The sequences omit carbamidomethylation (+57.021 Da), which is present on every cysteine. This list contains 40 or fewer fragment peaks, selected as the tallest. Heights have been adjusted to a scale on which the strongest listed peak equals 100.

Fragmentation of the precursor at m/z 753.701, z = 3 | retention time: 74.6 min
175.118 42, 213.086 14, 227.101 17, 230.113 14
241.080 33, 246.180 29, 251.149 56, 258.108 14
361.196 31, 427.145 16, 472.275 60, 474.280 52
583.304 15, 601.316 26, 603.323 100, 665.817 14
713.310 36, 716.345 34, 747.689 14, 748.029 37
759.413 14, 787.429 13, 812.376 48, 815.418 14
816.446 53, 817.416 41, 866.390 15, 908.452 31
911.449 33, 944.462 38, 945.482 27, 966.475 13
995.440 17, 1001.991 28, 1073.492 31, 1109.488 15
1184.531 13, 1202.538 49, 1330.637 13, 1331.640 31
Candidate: QEADSSLVVKEEEVDEPEVK, very strong
Chemical formula: C95H155N23O40 | Calculated monoisotopic mass: 2258.0802 Da | Share of listed intensity explained: 53% | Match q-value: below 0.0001 | From protein: Box C/D snoRNA protein 1 (Znhit6, Q3UFB2) | Position in protein: 111-130 | Organism: Mus musculus | Observed mass: 2258.081 Da
Annotation:
- 227.101: internal-EP
- 230.113: a2
- 241.080: b2-NH3
- 246.180: y2
- 258.108: b2
- 427.145: b4-NH3
- 472.275: y4
- 583.304: y5-H2O
- 601.316: y5
- 665.817: y11^2
- 713.310: b7-H2O
- 716.345: y6
- 747.689: parent-H2O^3
- 748.029: parent-NH3^3
- 812.376: b8-H2O
- 815.418: y7
- 908.452: y16^2
- 911.449: b9-H2O
- 944.462: y8
- 1073.492: y9
- 1184.531: y10-H2O
- 1202.538: y10
- 1330.637: y11

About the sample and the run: Sample origin: Mus musculus. The study asks how Anks3 mediates cilia-dependent polycystin signaling in the kidney. Anks3 was immunoprecipitated from primary kidney cell cultures of an inducible Pkd1 conditional mouse line, with (Pkd1 knockout) or without (wild type) in vitro doxycycline induction, three mice each. The Anks3 interactors and phosphorylation changes were compared by label-free proteomics. Sample details: strain: Pkd1 flox/flox; Pax8rtTA; TetOCre; material: primary kidney cell culture; extract: anti-Anks3 immunoprecipitate, 75 kDa gel band. Peptides were produced with trypsin as the protease. Acquisition was done on Q Exactive Plus.